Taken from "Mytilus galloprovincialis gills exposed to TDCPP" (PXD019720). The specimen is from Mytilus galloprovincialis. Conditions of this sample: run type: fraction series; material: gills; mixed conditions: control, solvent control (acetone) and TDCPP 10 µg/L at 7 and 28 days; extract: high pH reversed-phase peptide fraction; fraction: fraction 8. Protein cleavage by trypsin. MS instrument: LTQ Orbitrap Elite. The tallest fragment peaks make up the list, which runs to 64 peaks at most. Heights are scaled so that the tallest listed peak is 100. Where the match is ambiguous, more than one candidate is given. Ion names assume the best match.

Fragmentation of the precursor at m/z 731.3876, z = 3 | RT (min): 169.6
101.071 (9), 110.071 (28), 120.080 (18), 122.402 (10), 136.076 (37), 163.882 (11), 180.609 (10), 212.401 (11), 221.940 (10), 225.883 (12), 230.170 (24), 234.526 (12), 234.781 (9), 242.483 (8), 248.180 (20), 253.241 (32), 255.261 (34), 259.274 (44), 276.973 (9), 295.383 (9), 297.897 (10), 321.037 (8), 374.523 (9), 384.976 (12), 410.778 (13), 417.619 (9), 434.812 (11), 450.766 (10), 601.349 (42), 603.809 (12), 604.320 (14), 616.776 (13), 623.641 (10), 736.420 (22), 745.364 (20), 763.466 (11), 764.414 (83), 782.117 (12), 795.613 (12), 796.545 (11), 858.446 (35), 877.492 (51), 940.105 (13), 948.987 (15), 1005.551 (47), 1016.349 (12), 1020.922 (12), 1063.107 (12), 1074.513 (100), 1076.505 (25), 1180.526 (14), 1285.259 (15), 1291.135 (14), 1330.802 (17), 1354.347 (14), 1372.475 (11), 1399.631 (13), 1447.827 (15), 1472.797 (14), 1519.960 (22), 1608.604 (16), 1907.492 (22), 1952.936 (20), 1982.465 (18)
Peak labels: 101.071 [immonium Q] | 120.080 [immonium F] | 136.076 [immonium Y] | 230.170 [cleaved tag] | 601.349 [b4] | 604.320 [y5] | 736.420 [a5] | 764.414 [b5] | 877.492 [b6] | 1005.551 [b7] | 1074.513 [y9]
Leading candidate: (+229.16)-LGSNYLQIPVNC(+57.02)PFNAR (90%)
PTMs: a TMT 6/10/11-plex tag on the N-terminus and carbamidomethylation on C12
Calculated mass: 2191.1411 Da
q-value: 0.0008
Species: Mytilus galloprovincialis
Order not shown by the fragments: L1-N4, P9-C12, P13-R17